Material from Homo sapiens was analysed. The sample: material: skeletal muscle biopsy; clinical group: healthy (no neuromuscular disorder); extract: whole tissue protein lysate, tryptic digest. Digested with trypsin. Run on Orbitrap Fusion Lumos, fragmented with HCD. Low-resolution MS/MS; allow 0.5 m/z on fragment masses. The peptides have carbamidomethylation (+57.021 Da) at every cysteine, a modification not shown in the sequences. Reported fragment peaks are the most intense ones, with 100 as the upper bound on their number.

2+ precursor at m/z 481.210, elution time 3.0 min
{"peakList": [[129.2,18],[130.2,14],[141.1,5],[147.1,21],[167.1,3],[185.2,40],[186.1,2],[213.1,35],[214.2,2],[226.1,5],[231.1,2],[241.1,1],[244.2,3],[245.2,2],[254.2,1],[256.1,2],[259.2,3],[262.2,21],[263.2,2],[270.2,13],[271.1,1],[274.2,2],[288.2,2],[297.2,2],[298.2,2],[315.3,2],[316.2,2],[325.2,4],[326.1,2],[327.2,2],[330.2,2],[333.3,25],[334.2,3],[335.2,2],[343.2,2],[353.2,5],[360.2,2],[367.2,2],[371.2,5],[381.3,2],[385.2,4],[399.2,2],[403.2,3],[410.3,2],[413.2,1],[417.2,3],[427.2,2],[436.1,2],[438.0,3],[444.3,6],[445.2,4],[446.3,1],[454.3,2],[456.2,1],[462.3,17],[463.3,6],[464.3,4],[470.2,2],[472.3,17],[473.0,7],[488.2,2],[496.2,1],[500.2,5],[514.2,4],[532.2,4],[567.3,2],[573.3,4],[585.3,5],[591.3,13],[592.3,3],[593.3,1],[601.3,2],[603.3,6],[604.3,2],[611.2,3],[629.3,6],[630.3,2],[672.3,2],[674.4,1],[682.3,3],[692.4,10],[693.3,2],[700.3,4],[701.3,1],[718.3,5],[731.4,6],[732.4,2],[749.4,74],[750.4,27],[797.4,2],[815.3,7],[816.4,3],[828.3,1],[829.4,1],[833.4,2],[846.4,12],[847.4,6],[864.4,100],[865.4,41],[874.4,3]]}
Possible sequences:
1. PDGTEEADK (prob. 99%)
Modifications: none; Elemental formula: C38H60N10O19; Calculated monoisotopic mass: 960.4036 Da; Intensity explained: 77%; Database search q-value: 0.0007; Protein: Myosin-7 (MYH7, P12883); Cleavage: one end was not made by the enzyme
Fragment assignments: y1-18 at 129.2; y1 at 147.1; a2 at 185.2; b2 at 213.1; y2-18 at 244.2; y2 at 262.2; b3 at 270.2; y3-18 at 315.3; y3 at 333.3; a4 at 343.2; b4-18 at 353.2; b4 at 371.2; y4-18 at 444.3; y4 at 462.3; y4 isotope at 463.3; precursor-18^2+ at 472.3; b5 at 500.2; y5-18 at 573.3; y5 at 591.3; y5 isotope at 592.3; b6-18 at 611.2; b6 at 629.3; b6 isotope at 630.3; b7-18 at 682.3; y6 at 692.4; y6 isotope at 693.3; b7 at 700.3; b7 isotope at 701.3; y7-18 at 731.4; y7 at 749.4; y7 isotope at 750.4; b8 at 815.3; b8 isotope at 816.4; y8-18 at 846.4; y8 at 864.4; y8 isotope at 865.4